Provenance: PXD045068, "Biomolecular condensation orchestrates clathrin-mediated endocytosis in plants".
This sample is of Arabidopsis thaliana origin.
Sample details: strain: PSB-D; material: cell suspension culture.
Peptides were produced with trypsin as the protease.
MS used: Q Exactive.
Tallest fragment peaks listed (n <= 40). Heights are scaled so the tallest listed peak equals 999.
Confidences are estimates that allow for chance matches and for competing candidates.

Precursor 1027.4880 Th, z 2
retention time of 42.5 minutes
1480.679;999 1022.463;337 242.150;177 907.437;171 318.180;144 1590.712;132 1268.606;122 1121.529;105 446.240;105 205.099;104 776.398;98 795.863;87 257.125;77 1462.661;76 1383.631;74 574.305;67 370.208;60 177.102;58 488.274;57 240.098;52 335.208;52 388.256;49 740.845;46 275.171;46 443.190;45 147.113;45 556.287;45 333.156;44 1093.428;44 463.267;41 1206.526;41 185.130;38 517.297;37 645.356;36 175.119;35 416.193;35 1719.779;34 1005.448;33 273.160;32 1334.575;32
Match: GFLQQPDFVN[Deamidated]MMQEIQK
Est. probability: 99%
Other contenders: none in contention
Intensity explained: 81% | Neutral mass: 2052.961 Da | Residues whose order the peaks leave open: G1-F2
Assigned peaks: y1 at 147.113, a2 at 177.102, b2 at 205.099, internal LQ at 242.150, internal QQ at 257.125, y2 at 275.171, b3 at 318.180, internal LQQ at 370.208, y3 at 388.256, b4 at 446.240, y4 at 517.297, b5-H2O at 556.287, y5 at 645.356, y12 2+ at 740.845, y6 at 776.398, y13-H2O 2+ at 795.863, y7 at 907.437, y8-NH3 at 1005.448, y8 at 1022.463, y9 at 1121.529, y10 at 1268.606, y11 at 1383.631, y12-H2O at 1462.661, y12 at 1480.679, y14-NH3 at 1719.779